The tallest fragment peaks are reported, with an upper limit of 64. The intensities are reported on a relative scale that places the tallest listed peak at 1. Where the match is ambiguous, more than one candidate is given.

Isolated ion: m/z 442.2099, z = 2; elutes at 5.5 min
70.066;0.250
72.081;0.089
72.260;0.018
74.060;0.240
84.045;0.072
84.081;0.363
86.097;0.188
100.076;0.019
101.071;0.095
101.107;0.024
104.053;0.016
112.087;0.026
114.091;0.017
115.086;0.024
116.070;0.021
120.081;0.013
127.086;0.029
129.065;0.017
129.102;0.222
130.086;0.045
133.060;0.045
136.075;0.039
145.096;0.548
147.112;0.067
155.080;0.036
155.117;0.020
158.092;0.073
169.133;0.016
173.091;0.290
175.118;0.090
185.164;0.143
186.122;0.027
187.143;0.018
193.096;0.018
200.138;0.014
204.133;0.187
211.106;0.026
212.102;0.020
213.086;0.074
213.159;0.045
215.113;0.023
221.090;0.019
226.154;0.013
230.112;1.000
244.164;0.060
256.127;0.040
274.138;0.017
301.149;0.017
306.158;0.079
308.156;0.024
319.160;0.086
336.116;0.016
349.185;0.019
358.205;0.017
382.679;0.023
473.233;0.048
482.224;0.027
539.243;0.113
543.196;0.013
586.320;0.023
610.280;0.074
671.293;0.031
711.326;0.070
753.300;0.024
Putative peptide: TATAGYDGK (99%)
PTMs: none
Molecular formula: C37H58N10O15
Calculated monoisotopic mass: 882.4083 Da
Precursor error: -3.5 ppm
Intensity explained: 66%
Cleavages seen: 7 of 8
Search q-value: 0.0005
From protein: N5-carboxyaminoimidazole ribonucleotide synthase (purK, A0A0K2GJ53)
Species: Nitrospira moscoviensis
Neutral mass: 882.405 Da
Assigned peaks: 74.060 [a1]; 84.081 [K-NH3 immonium]; 101.107 [K immonium]; 129.102 [y1-H2O]; 130.086 [y1-NH3]; 136.075 [Y immonium]; 145.096 [a2]; 147.112 [y1]; 155.080 [b2-H2O]; 173.091 [b2]; 186.122 [y2-H2O]; 204.133 [y2]; 212.102 [int(TAG-H2O)]; 230.112 [int(TAG)]; 256.127 [b3-H2O]; 274.138 [b3]; 301.149 [y3-H2O]; 319.160 [y3]; 336.116 [int(GYD)]; 382.679 [y8-H2O^2+]; 482.224 [y4]; 539.243 [y5]; 610.280 [y6]; 711.326 [y7]

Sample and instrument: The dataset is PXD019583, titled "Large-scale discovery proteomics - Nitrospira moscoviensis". The sample comes from Nitrospira moscoviensis. The sample: run type: fraction series; strain: M-1; genome: NZ_CP011801.1; material: cells; medium: NOB mineral salts medium with nitrite; setting: membrane bioreactor, steady state; extract: soluble protein fraction, high pH reversed-phase fractionated; fraction: high pH fraction 1. Protease for the digest: trypsin. Instrument | Q Exactive.